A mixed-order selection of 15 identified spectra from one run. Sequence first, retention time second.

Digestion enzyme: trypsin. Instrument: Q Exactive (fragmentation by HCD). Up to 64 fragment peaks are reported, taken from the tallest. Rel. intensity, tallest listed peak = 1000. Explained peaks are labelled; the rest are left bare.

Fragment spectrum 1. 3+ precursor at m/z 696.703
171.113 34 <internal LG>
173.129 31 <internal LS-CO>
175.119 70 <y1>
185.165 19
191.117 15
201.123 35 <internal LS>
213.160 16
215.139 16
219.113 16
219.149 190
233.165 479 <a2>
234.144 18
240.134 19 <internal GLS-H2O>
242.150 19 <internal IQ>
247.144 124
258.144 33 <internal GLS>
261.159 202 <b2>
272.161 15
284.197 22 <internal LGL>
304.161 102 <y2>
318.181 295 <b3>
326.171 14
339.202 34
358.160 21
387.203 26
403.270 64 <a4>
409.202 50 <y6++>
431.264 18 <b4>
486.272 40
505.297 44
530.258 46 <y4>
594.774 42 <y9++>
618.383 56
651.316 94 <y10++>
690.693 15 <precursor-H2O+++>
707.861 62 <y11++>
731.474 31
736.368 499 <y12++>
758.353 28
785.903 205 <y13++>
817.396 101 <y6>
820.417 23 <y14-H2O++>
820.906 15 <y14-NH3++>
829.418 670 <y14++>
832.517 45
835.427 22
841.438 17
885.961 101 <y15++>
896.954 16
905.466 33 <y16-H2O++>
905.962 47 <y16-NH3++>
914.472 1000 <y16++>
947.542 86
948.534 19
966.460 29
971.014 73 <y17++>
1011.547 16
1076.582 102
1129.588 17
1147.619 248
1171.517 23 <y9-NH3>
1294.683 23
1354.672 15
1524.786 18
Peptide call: FLGLSVGLIQQDMRPEER
Posterior probability: 99%
Next best: none
Elution time: 197.2 minutes

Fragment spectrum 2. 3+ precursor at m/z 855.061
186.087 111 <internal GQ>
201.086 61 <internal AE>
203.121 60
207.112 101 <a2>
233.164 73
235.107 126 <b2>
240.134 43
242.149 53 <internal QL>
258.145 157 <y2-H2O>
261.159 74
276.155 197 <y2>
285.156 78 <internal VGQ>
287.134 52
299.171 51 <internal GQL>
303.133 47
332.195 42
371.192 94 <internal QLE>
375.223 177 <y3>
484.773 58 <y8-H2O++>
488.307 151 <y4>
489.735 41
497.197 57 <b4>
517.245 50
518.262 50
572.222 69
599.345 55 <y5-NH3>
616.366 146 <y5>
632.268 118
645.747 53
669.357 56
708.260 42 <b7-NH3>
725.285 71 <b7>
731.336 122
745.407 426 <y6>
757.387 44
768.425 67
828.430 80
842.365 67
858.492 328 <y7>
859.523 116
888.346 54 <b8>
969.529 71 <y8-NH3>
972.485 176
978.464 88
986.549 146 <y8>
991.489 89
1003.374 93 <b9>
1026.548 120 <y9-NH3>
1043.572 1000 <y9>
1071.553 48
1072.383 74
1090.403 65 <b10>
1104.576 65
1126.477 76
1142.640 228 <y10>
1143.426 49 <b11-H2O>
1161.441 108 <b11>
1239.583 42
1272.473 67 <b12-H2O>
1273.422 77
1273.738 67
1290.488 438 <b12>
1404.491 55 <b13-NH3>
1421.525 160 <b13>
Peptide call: YAFDGGNYDSAEMVGQLEQLVEK
Posterior probability: 99%
Next best: none
Elution time: 226.5 minutes

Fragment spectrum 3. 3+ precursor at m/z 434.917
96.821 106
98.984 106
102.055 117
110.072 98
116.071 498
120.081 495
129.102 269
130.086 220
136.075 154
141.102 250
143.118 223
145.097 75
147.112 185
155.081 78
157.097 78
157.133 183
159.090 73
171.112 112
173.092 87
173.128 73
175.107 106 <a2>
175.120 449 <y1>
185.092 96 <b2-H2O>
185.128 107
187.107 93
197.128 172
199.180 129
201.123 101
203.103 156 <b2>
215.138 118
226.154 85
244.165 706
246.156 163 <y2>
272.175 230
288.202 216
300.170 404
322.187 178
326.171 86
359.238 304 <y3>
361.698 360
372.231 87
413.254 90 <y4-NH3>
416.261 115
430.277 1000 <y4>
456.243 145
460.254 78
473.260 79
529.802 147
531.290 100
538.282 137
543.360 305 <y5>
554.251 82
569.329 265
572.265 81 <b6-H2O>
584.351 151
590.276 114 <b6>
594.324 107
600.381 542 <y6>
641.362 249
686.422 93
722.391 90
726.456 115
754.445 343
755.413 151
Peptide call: TTTTANLGIALAR
Posterior probability: 99%
Next best: none
Elution time: 127.5 minutes

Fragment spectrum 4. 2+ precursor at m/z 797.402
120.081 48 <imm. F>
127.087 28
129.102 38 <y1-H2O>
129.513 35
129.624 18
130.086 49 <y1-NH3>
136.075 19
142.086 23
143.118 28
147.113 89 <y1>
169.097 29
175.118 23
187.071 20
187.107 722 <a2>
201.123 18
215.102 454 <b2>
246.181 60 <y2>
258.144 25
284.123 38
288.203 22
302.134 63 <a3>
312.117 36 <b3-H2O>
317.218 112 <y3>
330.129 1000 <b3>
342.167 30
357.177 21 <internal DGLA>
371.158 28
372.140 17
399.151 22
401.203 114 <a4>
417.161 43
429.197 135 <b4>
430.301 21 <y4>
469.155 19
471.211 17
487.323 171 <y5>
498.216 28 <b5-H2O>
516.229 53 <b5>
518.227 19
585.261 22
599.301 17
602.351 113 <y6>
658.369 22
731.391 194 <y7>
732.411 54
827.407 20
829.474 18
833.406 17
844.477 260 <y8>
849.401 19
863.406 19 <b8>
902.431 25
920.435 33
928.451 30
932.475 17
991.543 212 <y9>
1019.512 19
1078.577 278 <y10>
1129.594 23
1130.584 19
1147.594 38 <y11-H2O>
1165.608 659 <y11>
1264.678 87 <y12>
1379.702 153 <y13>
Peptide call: DVDVSSFLEDGLAVK
Posterior probability: 99%
Next best: none
Elution time: 208.2 minutes

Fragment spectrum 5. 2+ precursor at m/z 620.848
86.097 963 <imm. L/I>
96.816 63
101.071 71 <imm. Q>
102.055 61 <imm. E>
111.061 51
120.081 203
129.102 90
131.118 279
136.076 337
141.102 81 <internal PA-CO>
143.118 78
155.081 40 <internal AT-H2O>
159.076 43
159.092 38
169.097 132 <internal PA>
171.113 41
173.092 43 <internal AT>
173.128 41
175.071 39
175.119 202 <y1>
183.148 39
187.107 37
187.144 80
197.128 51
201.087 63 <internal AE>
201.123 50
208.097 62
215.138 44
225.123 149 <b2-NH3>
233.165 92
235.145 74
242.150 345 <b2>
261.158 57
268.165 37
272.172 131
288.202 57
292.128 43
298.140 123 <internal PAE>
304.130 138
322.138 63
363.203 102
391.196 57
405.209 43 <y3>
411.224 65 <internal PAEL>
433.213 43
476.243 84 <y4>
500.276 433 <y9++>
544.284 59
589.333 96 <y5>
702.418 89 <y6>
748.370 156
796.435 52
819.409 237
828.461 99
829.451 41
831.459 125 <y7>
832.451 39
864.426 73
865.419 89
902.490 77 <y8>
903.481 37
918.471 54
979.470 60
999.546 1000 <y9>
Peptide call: LQPAELIATER
Posterior probability: 99%
Next best: none
Elution time: 127.8 minutes

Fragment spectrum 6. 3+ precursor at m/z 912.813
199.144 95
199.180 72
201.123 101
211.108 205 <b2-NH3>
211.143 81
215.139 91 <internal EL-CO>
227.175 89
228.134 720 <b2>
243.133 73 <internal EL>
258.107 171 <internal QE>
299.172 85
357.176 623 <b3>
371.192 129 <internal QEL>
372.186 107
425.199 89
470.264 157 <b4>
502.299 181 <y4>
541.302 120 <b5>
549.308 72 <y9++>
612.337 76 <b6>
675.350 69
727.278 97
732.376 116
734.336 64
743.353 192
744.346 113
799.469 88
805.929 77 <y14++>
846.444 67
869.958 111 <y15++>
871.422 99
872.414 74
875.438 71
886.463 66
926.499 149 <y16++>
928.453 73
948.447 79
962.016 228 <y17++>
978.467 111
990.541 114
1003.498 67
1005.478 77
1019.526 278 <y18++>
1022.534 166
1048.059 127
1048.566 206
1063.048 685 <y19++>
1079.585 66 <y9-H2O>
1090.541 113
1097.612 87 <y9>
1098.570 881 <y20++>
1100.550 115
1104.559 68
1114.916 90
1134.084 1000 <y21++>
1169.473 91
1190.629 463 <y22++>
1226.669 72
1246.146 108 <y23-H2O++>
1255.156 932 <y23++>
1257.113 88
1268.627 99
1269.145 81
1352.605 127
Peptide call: VQELAASDALQLVEGDLRNPDVLDR
Posterior probability: 99%
Next best: none
Elution time: 224.7 minutes

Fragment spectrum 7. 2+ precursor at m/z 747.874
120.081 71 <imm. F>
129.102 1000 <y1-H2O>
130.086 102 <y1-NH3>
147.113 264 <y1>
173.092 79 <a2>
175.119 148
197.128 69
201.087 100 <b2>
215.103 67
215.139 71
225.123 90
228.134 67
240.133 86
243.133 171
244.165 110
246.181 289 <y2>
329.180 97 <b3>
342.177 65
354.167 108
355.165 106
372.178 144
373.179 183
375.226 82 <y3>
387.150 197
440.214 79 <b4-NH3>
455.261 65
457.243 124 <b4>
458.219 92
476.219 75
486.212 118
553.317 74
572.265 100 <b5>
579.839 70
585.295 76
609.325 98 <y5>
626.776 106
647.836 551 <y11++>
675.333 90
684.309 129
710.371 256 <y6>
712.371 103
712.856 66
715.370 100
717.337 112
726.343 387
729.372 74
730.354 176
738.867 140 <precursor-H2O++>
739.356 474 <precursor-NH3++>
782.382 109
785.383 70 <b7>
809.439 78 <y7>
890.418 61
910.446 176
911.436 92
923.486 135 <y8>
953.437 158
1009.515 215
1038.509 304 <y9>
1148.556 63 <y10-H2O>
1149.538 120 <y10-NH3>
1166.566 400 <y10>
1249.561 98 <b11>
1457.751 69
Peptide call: AEKQDNVTSFEVK
Posterior probability: 99%
Next best: none
Elution time: 78.3 minutes

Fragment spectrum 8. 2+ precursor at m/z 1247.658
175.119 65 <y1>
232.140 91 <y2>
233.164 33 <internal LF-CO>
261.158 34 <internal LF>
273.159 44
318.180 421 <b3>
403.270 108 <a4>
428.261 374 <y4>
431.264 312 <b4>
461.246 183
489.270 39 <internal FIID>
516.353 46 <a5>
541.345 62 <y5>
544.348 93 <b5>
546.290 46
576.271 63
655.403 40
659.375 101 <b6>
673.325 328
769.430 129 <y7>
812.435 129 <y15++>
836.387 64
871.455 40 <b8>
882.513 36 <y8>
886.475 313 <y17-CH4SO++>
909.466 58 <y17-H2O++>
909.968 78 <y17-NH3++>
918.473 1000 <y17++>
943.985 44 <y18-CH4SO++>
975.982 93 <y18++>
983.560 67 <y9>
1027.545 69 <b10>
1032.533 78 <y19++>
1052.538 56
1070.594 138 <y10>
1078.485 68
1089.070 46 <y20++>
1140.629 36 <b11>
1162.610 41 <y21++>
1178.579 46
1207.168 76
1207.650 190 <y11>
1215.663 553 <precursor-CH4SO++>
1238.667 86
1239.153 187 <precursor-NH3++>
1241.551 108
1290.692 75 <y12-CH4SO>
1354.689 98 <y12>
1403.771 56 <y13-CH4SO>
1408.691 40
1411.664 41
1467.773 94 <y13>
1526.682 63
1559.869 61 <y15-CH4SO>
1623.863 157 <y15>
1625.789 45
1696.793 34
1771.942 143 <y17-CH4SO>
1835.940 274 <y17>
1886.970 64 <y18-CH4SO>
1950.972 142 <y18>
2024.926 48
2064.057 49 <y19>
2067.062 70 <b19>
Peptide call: GLFIIDPDGVIM(ox)HSTINNLPVGR
Posterior probability: 99%
Next best: none
Elution time: 207.4 minutes

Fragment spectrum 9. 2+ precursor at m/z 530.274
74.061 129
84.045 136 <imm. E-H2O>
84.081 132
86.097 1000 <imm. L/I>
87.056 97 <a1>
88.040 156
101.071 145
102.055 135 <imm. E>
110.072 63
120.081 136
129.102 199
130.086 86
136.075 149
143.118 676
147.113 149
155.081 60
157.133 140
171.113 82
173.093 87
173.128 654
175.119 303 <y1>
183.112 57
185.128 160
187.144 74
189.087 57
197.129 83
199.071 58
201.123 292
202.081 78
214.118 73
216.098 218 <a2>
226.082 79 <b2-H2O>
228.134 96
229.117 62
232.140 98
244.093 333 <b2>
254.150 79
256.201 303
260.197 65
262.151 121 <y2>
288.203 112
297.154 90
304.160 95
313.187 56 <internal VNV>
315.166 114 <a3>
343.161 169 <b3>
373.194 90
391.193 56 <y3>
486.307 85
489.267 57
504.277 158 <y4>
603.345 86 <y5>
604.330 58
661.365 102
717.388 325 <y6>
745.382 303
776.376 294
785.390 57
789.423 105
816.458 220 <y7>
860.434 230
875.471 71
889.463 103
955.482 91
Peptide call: NEVNVLESR
Posterior probability: 99%
Next best: none
Elution time: 82.9 minutes

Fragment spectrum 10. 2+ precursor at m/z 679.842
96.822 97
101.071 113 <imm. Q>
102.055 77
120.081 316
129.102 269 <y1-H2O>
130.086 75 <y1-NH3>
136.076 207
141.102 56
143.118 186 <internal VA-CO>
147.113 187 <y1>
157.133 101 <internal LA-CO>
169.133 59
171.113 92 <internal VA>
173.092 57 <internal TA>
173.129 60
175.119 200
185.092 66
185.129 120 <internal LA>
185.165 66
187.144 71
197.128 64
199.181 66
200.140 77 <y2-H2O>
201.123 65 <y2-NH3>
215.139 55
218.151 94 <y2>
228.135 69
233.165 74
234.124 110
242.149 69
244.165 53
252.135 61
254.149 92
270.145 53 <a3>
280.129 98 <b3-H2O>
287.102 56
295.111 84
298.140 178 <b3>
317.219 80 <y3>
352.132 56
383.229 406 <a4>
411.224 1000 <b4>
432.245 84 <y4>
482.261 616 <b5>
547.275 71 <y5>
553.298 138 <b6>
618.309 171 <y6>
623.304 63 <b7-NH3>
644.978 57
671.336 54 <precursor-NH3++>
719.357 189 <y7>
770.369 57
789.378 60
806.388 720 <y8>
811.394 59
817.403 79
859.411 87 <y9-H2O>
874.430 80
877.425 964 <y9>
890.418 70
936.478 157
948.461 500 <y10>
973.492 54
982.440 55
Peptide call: (pyro)-QSVLAASTADDVAK
Posterior probability: 99%
Next best: none
Elution time: 119.2 minutes

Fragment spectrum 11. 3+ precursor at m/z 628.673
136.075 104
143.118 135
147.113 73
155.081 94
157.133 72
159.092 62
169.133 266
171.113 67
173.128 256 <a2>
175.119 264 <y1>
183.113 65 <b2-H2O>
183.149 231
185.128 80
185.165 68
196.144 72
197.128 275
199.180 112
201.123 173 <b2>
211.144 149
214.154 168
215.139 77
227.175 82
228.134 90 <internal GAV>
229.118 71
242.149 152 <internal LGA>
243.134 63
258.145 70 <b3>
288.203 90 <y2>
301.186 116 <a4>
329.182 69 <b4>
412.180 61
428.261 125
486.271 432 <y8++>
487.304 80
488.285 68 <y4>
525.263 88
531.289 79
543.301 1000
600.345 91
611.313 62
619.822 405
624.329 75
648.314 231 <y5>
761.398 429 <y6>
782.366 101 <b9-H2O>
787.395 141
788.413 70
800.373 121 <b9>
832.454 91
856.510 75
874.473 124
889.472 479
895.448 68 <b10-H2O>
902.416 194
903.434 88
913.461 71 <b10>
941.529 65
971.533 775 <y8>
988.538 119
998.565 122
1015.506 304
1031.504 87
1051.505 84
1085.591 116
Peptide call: SLGAVGDEALPILC(cam)EALR
Posterior probability: 90%
Next best: none
Probably co-isolated: TAPVGGSELASLR, charge 2, m/z 629.35; its peaks: y8 832.45, y9 889.47, y10 988.54, y11 1085.59
Elution time: 224.4 minutes

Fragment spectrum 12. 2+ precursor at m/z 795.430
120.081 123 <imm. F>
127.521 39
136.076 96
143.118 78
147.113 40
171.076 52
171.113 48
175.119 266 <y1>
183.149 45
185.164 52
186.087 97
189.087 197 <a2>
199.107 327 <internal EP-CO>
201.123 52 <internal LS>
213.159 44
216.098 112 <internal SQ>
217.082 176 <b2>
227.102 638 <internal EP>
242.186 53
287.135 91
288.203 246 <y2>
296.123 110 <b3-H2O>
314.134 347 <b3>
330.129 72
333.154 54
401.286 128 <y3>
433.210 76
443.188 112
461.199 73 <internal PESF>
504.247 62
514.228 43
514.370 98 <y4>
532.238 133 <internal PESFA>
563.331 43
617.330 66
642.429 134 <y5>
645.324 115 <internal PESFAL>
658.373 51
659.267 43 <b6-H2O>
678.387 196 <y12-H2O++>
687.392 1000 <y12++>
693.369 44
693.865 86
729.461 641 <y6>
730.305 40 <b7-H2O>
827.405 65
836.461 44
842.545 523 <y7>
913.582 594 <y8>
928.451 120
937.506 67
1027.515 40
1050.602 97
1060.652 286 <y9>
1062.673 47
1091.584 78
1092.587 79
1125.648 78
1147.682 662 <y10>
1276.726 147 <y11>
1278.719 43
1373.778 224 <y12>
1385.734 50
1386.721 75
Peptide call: SEPESFALSQLILR
Posterior probability: 99%
Next best: none
Elution time: 208.8 minutes

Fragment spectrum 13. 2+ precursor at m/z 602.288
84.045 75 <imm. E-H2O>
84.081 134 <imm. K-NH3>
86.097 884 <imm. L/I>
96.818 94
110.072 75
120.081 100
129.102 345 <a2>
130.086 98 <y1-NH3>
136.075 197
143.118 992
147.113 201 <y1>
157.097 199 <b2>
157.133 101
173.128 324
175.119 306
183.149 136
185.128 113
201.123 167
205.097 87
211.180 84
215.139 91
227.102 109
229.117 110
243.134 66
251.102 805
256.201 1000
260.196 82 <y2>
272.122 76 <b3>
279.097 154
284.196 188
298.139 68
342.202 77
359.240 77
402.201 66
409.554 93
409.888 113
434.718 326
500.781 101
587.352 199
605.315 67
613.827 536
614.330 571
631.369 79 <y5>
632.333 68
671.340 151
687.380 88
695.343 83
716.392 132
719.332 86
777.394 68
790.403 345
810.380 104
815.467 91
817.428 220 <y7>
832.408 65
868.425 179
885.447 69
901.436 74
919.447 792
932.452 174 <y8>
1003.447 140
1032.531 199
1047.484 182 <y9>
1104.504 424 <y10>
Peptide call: VGDDGEEELIK
Posterior probability: 99%
Next best: none
Elution time: 87.1 minutes

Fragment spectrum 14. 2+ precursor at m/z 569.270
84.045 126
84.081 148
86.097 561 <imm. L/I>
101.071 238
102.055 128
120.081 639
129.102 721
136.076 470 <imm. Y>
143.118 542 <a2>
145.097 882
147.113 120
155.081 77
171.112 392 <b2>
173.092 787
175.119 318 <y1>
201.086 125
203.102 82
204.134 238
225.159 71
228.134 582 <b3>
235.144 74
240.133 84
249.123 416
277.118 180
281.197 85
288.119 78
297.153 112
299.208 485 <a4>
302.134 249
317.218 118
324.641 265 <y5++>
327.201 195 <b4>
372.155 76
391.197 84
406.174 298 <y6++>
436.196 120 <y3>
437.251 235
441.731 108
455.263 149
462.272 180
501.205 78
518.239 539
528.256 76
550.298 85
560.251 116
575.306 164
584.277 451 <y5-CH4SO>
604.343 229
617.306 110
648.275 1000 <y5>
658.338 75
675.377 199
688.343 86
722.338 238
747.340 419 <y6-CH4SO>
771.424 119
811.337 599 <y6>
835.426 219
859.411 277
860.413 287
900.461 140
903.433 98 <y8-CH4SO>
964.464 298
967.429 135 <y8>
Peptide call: GLGVYPDNM(ox)R
Posterior probability: 99%
Next best: none
Probably co-isolated: TAELM(ox)EELGK, charge 2, m/z 568.78; its peaks: y1 147.11, b2 173.09, y2 204.13, b3 302.13, y3 317.22, y5 575.31, y6 722.34, y7 835.43, y8 964.46
Elution time: 79.4 minutes

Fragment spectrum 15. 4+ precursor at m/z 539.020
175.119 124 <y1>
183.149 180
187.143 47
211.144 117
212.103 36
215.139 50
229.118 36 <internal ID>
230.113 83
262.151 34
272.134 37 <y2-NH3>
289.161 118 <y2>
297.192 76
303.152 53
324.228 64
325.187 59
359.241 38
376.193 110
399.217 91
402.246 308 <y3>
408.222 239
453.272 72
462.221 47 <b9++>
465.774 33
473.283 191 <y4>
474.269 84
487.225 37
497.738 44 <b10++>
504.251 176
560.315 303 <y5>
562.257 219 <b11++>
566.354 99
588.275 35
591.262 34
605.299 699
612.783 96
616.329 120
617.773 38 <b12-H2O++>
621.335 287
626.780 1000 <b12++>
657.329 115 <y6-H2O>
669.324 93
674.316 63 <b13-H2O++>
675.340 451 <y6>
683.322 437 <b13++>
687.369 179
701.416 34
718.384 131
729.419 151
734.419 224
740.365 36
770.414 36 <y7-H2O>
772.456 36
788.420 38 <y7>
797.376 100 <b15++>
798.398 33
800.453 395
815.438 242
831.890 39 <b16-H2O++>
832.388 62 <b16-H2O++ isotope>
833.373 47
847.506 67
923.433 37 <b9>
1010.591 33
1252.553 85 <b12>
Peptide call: AGADSHRIDAEELLDSAINR
Posterior probability: 99%
Next best: none
Elution time: 171.3 minutes